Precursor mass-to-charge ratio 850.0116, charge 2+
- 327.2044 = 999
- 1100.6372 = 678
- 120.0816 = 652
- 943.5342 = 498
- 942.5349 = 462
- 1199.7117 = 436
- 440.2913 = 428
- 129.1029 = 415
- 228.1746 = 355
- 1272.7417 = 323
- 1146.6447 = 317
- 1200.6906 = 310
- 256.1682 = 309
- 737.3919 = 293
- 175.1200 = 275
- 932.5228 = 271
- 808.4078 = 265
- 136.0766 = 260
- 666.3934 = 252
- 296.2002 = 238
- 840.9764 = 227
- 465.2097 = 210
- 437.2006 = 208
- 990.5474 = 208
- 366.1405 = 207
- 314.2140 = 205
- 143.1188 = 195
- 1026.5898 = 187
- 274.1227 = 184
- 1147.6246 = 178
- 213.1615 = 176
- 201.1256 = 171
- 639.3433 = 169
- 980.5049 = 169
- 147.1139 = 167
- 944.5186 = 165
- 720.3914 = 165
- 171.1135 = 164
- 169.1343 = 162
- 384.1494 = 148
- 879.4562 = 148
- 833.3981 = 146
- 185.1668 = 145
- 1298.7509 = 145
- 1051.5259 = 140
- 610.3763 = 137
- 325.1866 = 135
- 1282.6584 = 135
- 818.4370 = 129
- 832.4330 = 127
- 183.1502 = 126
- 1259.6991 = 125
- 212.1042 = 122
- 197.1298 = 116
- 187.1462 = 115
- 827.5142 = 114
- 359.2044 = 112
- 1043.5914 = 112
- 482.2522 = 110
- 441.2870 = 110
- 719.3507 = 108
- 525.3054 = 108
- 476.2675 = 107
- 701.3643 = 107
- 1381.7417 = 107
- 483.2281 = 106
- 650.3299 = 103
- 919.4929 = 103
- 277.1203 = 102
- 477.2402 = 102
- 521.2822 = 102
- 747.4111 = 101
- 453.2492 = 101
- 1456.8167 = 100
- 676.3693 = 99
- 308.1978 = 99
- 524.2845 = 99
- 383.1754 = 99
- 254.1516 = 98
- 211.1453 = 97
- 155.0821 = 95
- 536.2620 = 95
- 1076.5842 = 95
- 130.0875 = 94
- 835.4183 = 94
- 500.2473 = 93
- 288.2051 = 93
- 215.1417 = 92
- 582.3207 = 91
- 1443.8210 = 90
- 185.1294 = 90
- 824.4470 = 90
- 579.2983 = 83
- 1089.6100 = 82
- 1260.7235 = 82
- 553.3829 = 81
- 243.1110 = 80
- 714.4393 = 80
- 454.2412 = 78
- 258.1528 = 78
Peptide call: [Carbamidomethyl]-VVALIGVATAADTLVTK
P(correct): 75%
Could also be: something unlisted (prob. 25%)
Neutral mass: 1698.009 Da
Marked peaks:
- 327.20: b3
- 440.29: b4
- 129.10: a1
- 228.17: a2
- 1146.64: y12
- 256.17: b2
- 990.55: y10
- 147.11: y1
- 1259.70: y13
- 919.49: y9
- 747.41: y7
- 130.09: y1-NH3
- 1443.82: y15
- 1089.61: y11

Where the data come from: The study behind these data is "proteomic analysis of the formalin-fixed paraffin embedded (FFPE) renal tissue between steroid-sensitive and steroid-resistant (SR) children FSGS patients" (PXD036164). Species sampled: Homo sapiens. Recorded for this sample: material: kidney biopsy, formalin-fixed paraffin-embedded; clinical group: focal segmental glomerulosclerosis (children). Proteolytic enzyme: trypsin. Fragment spectra were generated by HCD and measured on Q Exactive HF.